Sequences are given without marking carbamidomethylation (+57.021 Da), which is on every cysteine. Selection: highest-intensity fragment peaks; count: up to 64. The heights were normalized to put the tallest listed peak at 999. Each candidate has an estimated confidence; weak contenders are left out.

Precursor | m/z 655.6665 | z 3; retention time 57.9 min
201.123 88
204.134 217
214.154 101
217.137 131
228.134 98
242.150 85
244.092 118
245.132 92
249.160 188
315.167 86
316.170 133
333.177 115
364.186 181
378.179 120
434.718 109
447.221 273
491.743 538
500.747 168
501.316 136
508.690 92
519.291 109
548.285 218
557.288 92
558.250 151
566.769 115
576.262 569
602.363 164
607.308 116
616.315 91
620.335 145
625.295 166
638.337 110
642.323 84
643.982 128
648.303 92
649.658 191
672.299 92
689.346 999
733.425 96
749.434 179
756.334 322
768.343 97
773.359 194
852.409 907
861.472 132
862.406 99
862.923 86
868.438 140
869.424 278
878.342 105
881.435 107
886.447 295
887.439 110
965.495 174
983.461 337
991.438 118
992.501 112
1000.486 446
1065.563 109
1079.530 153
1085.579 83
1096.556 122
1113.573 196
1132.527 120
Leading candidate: QIDREMLNLYIENEGK (secure)
Mods: none
Calculated monoisotopic mass: 1963.9673 Da
From protein: Heat shock 70 kDa protein 4 (HSPA4, P34932)
Organism: Homo sapiens
Measured neutral mass: 1963.978 Da
Order taken from the database: Q1-I2, D3-E5, G15-K16
Interpreted peaks: 204.134 is y2, 214.154 is a2, 217.137 is int(ML-CO), 228.134 is int(LN), 242.150 is b2, 244.092 is int(EN), 245.132 is int(ML), 315.167 is y3-H2O, 333.177 is y3, 378.179 is b6-H2O++, 434.718 is b7-H2O++, 447.221 is y4, 491.743 is b8-H2O++, 500.747 is b8++, 548.285 is b9-H2O++, 557.288 is b9++, 558.250 is y5-H2O, 576.262 is y5, 625.295 is b5-NH3, 642.323 is b5, 649.658 is prec-H2O+++, 689.346 is y6, 756.334 is b6-NH3, 773.359 is b6, 852.409 is y7, 868.438 is b7-H2O, 869.424 is b7-NH3, 881.435 is b14++, 886.447 is b7, 965.495 is y8, 983.461 is b8-NH3, 1000.486 is b8, 1079.530 is y9, 1085.579 is a9, 1096.556 is b9-NH3, 1113.573 is b9

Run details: The sample was taken from Homo sapiens. Experimental condition: material: cell lysate tryptic digest; method: 1D RP UHPLC-MS/MS, 90 min gradient. Peptide fragmentation: HCD.